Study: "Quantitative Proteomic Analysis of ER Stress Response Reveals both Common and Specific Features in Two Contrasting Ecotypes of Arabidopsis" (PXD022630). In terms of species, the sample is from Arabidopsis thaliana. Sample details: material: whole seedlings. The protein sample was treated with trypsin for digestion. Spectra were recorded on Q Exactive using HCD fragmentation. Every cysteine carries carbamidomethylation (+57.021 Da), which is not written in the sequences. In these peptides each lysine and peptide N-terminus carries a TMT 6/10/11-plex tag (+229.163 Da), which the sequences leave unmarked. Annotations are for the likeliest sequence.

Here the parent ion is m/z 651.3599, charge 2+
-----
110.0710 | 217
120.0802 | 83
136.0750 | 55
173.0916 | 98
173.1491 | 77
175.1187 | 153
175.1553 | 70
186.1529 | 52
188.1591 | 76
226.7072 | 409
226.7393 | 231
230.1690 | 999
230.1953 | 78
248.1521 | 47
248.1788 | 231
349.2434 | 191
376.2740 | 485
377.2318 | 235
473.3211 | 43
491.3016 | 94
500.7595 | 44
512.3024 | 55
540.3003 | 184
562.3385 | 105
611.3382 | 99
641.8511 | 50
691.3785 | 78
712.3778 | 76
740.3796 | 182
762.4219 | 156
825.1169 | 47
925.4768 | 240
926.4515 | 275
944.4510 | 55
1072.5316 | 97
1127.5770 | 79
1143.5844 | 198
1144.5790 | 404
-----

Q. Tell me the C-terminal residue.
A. Lysine, K.

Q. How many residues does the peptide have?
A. Peptide length = 7 residues.

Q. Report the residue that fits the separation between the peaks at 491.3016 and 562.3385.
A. A residue mass of 71.0371, that of alanine (A), matches the observed gap of 71.0369.

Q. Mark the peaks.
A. 376.27 [y1 +K] | 491.30 [y2 +D] | 562.34 [y3 +A] | 691.38 [y4 +E] | 762.42 [y5 +A] | 925.48 [y6 +Y] | 540.30 [b2 +FY] | 611.34 [b3 +A] | 740.38 [b4 +E] | 926.45 [b6 +AD] | 349.24 [a1] | 512.30 [a2] | 712.38 [a4] | 120.08 [imm(F)] | 136.08 [imm(Y)] | 230.17 [whole tag]

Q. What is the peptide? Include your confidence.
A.
1. FYAEADK, probability 99%